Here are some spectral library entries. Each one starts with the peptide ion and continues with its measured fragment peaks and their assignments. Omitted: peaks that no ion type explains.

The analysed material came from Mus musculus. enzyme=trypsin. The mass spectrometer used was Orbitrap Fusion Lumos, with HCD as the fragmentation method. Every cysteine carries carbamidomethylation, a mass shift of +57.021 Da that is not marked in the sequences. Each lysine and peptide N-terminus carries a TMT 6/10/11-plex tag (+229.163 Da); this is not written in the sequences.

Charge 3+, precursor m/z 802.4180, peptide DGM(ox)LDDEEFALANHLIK
120.081   407 <immonium F>
223.155   72 <internal HL-CO>
230.170   216 <tag ion>
245.076   55 <internal DE>
251.150   71 <internal HL>
252.109   92 <internal NH>
259.092   52 <internal EE>
317.202   43 <a1>
323.146   84 <internal ANH>
345.197   108 <b1>
365.193   52 <internal NHL>
370.255   128 <y4++>
374.119   44 <internal DEE>
376.276   589 <y1>
436.230   60 <internal LANH>
485.256   78 <b3-CH4SO>
489.360   999 <y2>
549.254   149 <b3>
598.340   65 <b4-CH4SO>
602.444   746 <y3>
662.338   119 <b4>
713.367   214 <b5-CH4SO>
739.503   283 <y4>
777.365   190 <b5>
781.086   103 <precursor-CH4SO+++>
828.394   361 <b6-CH4SO>
836.519   67 <y5-NH3>
853.544   293 <y5>
892.392   231 <b6>
907.556   84 <y6-NH3>
924.583   285 <y6>
957.436   246 <b7-CH4SO>
1021.435   256 <b7>
1037.667   106 <y7>
1086.479   625 <b8-CH4SO>
1108.703   82 <y8>
1122.481   52 <a8>
1132.466   53 <b8-H2O>
1150.477   664 <b8>
1233.547   248 <b9-CH4SO>
1255.773   41 <y9>
1297.546   127 <b9>
1304.585   365 <b10-CH4SO>
1368.583   214 <b10>
1417.669   153 <b11-CH4SO>
1481.668   60 <b11>
1488.707   93 <b12-CH4SO>
1552.706   36 <b12>
1602.748   138 <b13-CH4SO>
1666.747   58 <b13>
Probability: 99%

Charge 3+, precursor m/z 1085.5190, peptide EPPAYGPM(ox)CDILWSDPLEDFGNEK
120.081   104 <immonium F>
136.076   86 <immonium Y>
155.081   37 <internal GP>
159.091   251 <immonium W>
183.149   181 <internal PL-CO>
211.144   91 <internal PL>
213.087   35 <internal DP>
230.170   432 <tag ion>
245.095   126 <internal PM(ox)>
276.065   76 <internal CD>
331.218   87 <a1>
340.187   70 <internal PLE>
359.213   479 <b1>
376.276   394 <y1>
389.148   108 <internal CDI>
405.126   46 <internal PM(ox)C>
429.213   68 <internal PPAY>
455.214   123 <internal DPLE>
456.266   120 <b2>
465.180   74 <internal YGPM(ox)>
486.235   58 <internal PPAYG>
487.308   68 <y2-H2O>
505.319   167 <y2>
520.153   302 <internal PM(ox)CD>
596.361   108 <a4>
619.362   167 <y3>
624.356   722 <b4>
639.331   48 <y9++>
676.383   430 <y4>
759.425   220 <a5>
787.419   999 <b5>
816.450   35 <a6>
823.452   548 <y5>
844.440   849 <b6>
938.479   322 <y6>
1024.532   65 <b8-CH4SO>
1049.509   91 <y7-H2O>
1067.522   309 <y7>
1088.530   52 <b8>
1180.604   39 <y8>
1259.647   62 <y9-H2O>
1260.635   143 <y9-NH3>
1277.658   934 <y9>
1299.590   178 <b10-CH4SO>
1363.588   216 <b10>
1392.684   159 <y10>
1412.673   112 <b11-CH4SO>
1476.680   95 <b11>
1479.719   274 <y11>
1525.758   76 <b12-CH4SO>
1589.753   66 <b12>
1665.797   85 <y12>
Probability: 99%